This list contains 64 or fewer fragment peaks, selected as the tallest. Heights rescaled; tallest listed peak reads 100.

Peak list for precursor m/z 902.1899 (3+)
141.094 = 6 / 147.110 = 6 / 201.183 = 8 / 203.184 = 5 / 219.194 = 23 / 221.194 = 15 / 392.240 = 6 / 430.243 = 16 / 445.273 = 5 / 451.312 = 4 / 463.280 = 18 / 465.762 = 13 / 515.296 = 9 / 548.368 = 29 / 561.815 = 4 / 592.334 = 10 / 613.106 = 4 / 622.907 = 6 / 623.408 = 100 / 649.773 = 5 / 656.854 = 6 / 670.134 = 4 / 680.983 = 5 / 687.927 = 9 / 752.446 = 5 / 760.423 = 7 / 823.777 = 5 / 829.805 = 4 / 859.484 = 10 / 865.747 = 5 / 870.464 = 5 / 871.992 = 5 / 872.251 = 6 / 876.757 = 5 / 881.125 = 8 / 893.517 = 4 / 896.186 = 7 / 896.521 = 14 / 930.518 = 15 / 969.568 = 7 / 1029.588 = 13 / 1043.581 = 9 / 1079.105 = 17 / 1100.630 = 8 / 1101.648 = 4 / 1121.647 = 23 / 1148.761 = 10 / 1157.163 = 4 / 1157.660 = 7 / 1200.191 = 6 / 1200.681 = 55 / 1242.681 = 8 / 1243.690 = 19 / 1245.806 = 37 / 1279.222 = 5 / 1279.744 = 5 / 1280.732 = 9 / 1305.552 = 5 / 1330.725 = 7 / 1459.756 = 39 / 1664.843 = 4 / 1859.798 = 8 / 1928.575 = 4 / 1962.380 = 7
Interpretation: [iTRAQ8plex]-SAPEAVAVATEEPPK[iTRAQ8plex]APK[iTRAQ8plex] - firm
Elemental formula: C100[13C]21H202N29[15N]3O36
Intensity explained: 55%
Bonds covered: 14 of 17
Observed mass: 2703.548 Da
What each peak is:
623.408	y6^2
1459.756	b12
1245.806	y6
548.368	y2
1121.647	y16^2
463.280	b2
1079.105	b16^2
930.518	b7
896.521	parent-NH3^3
1029.588	b8
859.484	b6
1148.761	y5
1043.581	b15^2
687.927	y7^2
1100.630	b9
896.186	parent-H2O^3
1157.660	y17^2 isotope
760.423	b5
1330.725	b11
392.240	b1
752.446	y8^2
445.273	b2-H2O
451.312	y1
1101.648	b9 isotope
1157.163	y17^2

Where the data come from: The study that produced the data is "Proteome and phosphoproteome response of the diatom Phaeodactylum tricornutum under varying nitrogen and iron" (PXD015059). The sample material stems from Phaeodactylum tricornutum. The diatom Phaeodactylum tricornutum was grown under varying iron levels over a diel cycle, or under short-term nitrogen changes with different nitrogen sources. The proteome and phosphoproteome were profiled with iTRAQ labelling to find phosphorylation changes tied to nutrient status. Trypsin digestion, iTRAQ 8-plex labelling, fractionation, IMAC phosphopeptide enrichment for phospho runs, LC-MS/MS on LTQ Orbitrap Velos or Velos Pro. Sample details: material: cells; fraction: fraction 1. Instrument = LTQ Orbitrap Velos.